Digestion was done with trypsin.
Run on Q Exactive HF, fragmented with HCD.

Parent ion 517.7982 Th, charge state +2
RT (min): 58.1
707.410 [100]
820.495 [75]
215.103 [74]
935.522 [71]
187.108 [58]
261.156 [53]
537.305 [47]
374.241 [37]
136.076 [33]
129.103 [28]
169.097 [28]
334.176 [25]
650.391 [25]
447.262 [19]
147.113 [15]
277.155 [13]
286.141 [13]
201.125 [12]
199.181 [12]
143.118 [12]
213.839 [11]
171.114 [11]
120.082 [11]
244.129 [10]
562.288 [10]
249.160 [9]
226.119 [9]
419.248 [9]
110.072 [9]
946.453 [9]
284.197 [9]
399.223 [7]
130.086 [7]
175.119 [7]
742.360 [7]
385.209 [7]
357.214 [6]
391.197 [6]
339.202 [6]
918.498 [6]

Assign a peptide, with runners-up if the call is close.
VDLGLYLNK
Confidence: confident

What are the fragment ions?
707.410 = y6; 820.495 = y7; 215.103 = b2; 935.522 = y8; 187.108 = a2; 261.156 = y2; 537.305 = y4; 374.241 = y3; 136.076 = Imm-Y; 129.103 = y1-H2O; 334.176 = internal GLY; 650.391 = y5; 447.262 = internal LGLY; 147.113 = y1; 277.155 = internal LY; 286.141 = internal DLG; 143.118 = internal LG-CO; 171.114 = internal LG; 244.129 = y2-NH3; 249.160 = internal LY-CO; 284.197 = internal LGL; 399.223 = internal DLGL; 130.086 = y1-NH3; 385.209 = b4; 357.214 = y3-NH3; 391.197 = internal YLN; 918.498 = y8-NH3

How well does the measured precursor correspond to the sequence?
Theoretical m/z = 517.7977, thus error = +1.0 ppm.

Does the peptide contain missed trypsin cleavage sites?
Missed cleavages: none.

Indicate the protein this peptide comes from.
Uncharacterized protein isoform X1 (neu3.4, A0AC58IA72), residues 345 to 353 (other genes whose proteins hold it: 1).

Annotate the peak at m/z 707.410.
Peak m/z 707.410 -> y6: the last 6 residues (GLYLNK), charge 1+.